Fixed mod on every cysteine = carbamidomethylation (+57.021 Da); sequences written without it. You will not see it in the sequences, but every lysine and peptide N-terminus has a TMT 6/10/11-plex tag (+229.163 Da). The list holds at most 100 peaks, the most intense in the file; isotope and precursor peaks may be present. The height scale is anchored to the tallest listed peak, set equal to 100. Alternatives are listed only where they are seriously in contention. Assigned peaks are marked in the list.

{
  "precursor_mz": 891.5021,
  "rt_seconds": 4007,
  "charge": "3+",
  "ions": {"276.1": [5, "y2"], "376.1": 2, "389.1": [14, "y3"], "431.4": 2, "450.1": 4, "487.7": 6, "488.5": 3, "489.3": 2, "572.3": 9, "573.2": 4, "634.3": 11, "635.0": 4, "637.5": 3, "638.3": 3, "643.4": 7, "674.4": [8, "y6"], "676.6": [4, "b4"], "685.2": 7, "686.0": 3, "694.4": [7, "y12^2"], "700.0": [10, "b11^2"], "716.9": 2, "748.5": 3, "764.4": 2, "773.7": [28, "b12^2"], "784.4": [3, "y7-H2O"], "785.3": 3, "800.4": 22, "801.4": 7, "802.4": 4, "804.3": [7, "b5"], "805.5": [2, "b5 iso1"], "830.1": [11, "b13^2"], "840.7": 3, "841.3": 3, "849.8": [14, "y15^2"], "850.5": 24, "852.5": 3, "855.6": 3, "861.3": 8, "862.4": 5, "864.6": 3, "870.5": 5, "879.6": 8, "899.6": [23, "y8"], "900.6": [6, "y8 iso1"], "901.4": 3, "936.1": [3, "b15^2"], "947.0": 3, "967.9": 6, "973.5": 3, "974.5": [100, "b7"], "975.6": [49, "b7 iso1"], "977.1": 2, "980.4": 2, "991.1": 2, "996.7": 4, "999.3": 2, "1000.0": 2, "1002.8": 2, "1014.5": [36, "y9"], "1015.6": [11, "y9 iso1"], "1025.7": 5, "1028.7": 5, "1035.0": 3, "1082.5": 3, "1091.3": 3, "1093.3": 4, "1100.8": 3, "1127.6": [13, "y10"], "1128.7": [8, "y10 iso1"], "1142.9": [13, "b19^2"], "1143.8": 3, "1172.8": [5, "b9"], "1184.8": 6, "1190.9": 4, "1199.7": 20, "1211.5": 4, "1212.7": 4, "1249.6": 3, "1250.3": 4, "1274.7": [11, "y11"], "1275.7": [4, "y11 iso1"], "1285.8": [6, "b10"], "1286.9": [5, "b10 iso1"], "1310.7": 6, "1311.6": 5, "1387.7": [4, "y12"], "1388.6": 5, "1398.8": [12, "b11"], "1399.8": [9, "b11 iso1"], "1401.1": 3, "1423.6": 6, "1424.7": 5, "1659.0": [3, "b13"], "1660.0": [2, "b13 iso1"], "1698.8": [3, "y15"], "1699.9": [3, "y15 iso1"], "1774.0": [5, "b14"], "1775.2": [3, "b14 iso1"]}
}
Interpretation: LYGIQGIPTLIM[+15.9949]LDPQGEVITR, probability 99%
Modifications: oxidation on M12
Formula: C118[13C]4H203N28[15N]O35S
Precursor mass error: +0.9 ppm
Explained intensity: 59%
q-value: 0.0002
Observed mass: 2671.484 Da

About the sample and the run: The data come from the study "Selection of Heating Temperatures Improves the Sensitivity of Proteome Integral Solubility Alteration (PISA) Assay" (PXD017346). The sample is from Homo sapiens. Recorded for this sample: material: cell line lysate. Digest: trypsin. Spectra were acquired by CID fragmentation; the instrument was Orbitrap Fusion. Expect fragment mass errors of up to 0.5 m/z.